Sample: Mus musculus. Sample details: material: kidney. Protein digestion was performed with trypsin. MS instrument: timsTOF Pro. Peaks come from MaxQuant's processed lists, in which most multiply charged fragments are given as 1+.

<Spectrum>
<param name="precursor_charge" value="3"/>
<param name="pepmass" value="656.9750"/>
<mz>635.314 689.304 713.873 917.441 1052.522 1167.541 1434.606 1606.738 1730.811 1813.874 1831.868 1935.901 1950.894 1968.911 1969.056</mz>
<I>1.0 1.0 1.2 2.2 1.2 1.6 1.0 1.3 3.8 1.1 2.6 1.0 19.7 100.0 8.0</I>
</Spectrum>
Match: HTTSIFDDFSHYEK[+86.0368]R - 35%; else anything else - 65%
Measured neutral mass: 1967.903 Da
Peak annotations: 1052.522: y7 | 1167.541: y8 | 1730.811: y13 | 1831.868: y14 | 1813.874: y14-H2O | 1968.911: precursor